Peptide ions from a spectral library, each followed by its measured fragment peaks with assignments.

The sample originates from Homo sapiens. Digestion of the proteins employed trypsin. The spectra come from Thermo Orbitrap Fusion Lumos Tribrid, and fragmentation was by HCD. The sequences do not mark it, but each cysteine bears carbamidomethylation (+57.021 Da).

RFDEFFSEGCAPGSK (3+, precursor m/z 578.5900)
(1115.481,2) [b9]
(1058.452,2) [b8]
(1030.459,3) [a8]
(929.414,6) [b7]
(911.403,13) [b7-H2O]
(902.409,2)
(901.417,5) [a7]
(892.381,16) [y9]
(884.389,2)
(874.370,3) [y9-H2O]
(842.382,18) [b6]
(814.387,22) [a6]
(805.350,10) [y8]
(797.364,2)
(787.339,5) [y8-H2O]
(695.314,69) [b5]
(678.302,4)
(676.307,34) [y7]
(667.319,25) [a5]
(650.294,3)
(619.286,8) [y6]
(548.246,65) [b4]
(531.219,4) [b4-NH3]
(521.248,2)
(520.251,10) [a4]
(506.729,2)
(503.223,2)
(459.256,19) [y5]
(441.245,4) [y5-H2O]
(419.203,25) [b3]
(402.177,3) [b3-NH3]
(388.219,89) [y4]
(370.208,10) [y4-H2O]
(347.218,2)
(329.091,6)
(304.176,2) [b2]
(291.166,9) [y3]
(289.096,3) [internal GCA]
(274.103,2) [internal SEG]
(260.124,3)
(242.113,7) [internal PGS]
(235.107,2) [internal FS]
(234.144,9) [y2]
(218.059,2) [internal GC]
(217.099,2) [internal FS-H2O]
(217.081,7) [internal SE]
(216.134,4) [y2-H2O]
(207.113,2) [internal FS-CO]
(199.071,4) [internal SE-H2O]
(198.087,3)
(189.086,9) [internal SE-CO]
(171.076,3)
(169.060,2)
(155.081,2) [internal PG]
(154.049,2)
(147.112,3) [y1]
(133.043,4) [imm(C(cam))]
(130.086,2) [y1-NH3]
(129.102,4) [y1-H2O]
(126.055,2)
(120.089,2)
(120.080,100) [imm(F)]
(103.054,2)
(102.055,7) [imm(E)]
Conf.: 99%

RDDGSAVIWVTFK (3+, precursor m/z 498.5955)
(1170.211,5)
(1021.223,5)
(831.449,7)
(793.448,5) [y6]
(786.395,6)
(770.378,42)
(732.407,13)
(703.331,4)
(701.321,7) [b7]
(680.374,11) [y5]
(673.331,16)
(669.332,9) [y12^2+]
(602.254,22) [b6]
(575.255,8)
(574.260,13) [a6]
(554.303,17) [y10^2+]
(522.266,13)
(513.198,5) [b5-H2O]
(494.295,9) [y4]
(493.233,9)
(489.796,11)
(475.288,9)
(395.230,13) [y3]
(391.239,6)
(380.145,27)
(369.228,7)
(366.176,16)
(352.712,5)
(348.167,6)
(310.213,4)
(294.182,8) [y2]
(286.141,5)
(283.237,5)
(278.152,18)
(265.155,5)
(261.108,12)
(244.165,7)
(244.133,4)
(235.119,7)
(233.166,5)
(229.118,7)
(211.144,12)
(201.123,100)
(199.180,5)
(185.163,6)
(183.149,11)
(183.112,10)
(178.286,16)
(175.118,12)
(166.086,22)
(159.091,10) [imm(W)]
(157.134,4)
(157.097,8)
(152.058,4)
(147.113,20) [y1]
(141.101,7)
(136.742,5)
(136.075,23)
(130.086,10) [y1-NH3]
(129.102,62) [y1-H2O]
(120.080,56) [imm(F)]
(110.071,21)
(104.053,4)
(102.055,4)
Conf.: 99%

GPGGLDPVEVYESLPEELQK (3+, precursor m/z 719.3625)
(1960.047,6)
(1084.510,7) [b11]
(1072.551,10) [y9]
(943.507,16) [y8]
(921.466,32) [b10]
(856.473,6) [y7]
(822.401,38) [b9]
(804.375,6) [b9-H2O]
(790.457,25)
(786.014,5)
(743.394,100) [y6]
(725.370,6) [y6-H2O]
(693.369,13) [b8]
(615.290,8)
(597.291,13) [internal PEELQ]
(594.286,5) [b7]
(551.277,5)
(517.300,11) [y4]
(497.236,21) [b6]
(483.269,6)
(479.226,10) [b6-H2O]
(469.233,19)
(440.214,19) [internal PGGLD]
(425.241,9) [internal LDPV]
(388.253,8) [y3]
(382.205,5) [b5]
(378.130,7)
(372.197,13) [y6^2+]
(362.134,13)
(356.145,32) [internal PEE]
(347.205,6)
(326.170,11) [internal LDP]
(312.157,5) [internal DPV]
(310.174,5)
(294.177,5)
(293.113,12) [internal YE]
(275.171,10) [y2]
(267.419,5)
(265.117,5) [internal YE-CO]
(258.143,9) [y2-NH3]
(257.163,6) [y2-H2O]
(227.102,16) [internal PE]
(215.138,5)
(212.101,6) [b3]
(197.128,5) [internal PV]
(193.196,5)
(178.290,11)
(178.271,20)
(173.093,9)
(155.081,5) [b2]
(147.113,11) [y1]
(145.097,30)
(136.075,68) [imm(Y)]
(130.086,7) [y1-NH3]
(130.064,3)
(129.102,8) [y1-H2O]
(120.081,24)
(115.220,3)
(115.064,3)
(109.253,3)
Conf.: 99%

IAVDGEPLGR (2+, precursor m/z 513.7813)
(913.473,7) [y9]
(842.435,15) [y8]
(743.368,32) [y7]
(628.340,38) [y6]
(555.230,5)
(527.230,3)
(524.740,3)
(517.242,3)
(510.247,3)
(503.236,6)
(467.699,5)
(459.195,3)
(453.703,11)
(445.189,6)
(442.277,45) [y4]
(425.251,12) [y4-NH3]
(382.242,3)
(380.168,4)
(362.154,3)
(345.134,3)
(286.140,4) [internal AVD]
(272.124,3) [internal VDG]
(251.150,6)
(247.128,3)
(232.140,4) [y2]
(229.115,3)
(226.083,4)
(223.156,3)
(219.149,23)
(215.102,5) [internal VD]
(211.144,5) [internal PL]
(201.122,4)
(197.127,5)
(187.144,3)
(187.107,5) [internal VD-CO]
(187.071,3) [internal GE]
(185.165,4)
(185.128,38) [b2]
(183.149,6) [internal PL-CO]
(178.286,8)
(175.985,3)
(175.119,9) [y1]
(171.113,3) [internal AV]
(170.060,5)
(169.133,4)
(159.077,3) [internal GE-CO]
(157.133,32) [a2]
(148.060,4)
(147.112,5)
(143.117,10) [internal AV-CO]
(136.075,12)
(132.077,3)
(129.102,8)
(120.080,100)
(120.066,3)
(110.071,60)
(104.053,7)
(102.055,4) [imm(E)]
(101.071,6)
(89.630,3)
(87.055,6)
(86.096,97) [imm(L/I)]
(84.080,8)
(84.044,10) [imm(E-H2O)]
Conf.: 99%